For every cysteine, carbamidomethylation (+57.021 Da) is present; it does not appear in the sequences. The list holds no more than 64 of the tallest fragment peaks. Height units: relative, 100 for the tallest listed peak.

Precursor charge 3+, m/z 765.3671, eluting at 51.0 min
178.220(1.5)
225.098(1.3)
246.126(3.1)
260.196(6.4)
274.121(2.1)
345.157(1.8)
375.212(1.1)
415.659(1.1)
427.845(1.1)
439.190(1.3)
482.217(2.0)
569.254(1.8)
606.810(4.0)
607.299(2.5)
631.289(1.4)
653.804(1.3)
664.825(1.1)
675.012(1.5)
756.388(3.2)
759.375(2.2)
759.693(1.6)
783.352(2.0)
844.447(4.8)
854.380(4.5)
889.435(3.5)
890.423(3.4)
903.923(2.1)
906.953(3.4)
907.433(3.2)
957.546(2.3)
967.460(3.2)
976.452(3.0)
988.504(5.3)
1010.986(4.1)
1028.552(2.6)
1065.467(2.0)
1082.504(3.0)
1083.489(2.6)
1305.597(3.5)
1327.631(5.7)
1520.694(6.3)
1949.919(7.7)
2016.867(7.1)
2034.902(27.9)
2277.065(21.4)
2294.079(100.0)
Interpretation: CLAHSVDALN[Deamidated]SHVDWVNDIK 0.98
Elemental formula: C99H152N28O33S; Share of listed intensity explained: 78%; Bonds covered: 12 of 19; Observed mass: 2293.079 Da; Residues the ladder does not order: C1-L2, V6-D7, S11-H12, W15-D18, I19-K20
Ion assignments:
260.196  y2
889.435  y7
988.504  y8
606.810  y10(2+)
1327.631  y11
756.388  y13(2+)
906.953  y16(2+)
1949.919  y17
1010.986  y18(2+)
274.121  b2
345.157  b3
482.217  b4
569.254  b5
783.352  b7
854.380  b8
967.460  b9
1082.504  b10
653.804  b12(2+)
1520.694  b14
2034.902  b18
1065.467  b10-NH3
2016.867  b18-H2O
246.126  a2
759.375  precursor-H2O(3+)
759.693  precursor-NH3(3+)
2294.079  precursor
225.098  internal HS

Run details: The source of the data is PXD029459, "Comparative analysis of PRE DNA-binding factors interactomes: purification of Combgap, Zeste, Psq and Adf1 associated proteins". Sample species: Drosophila melanogaster. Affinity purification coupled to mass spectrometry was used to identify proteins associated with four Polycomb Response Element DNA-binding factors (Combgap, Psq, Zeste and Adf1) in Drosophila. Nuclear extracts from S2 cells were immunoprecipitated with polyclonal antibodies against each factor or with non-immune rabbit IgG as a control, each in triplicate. Sample details: strain: S2 cells; material: nuclear extract; extract: immunoprecipitation eluate. The proteins underwent trypsin digestion. The experiment used Orbitrap Fusion Lumos as its mass spectrometer.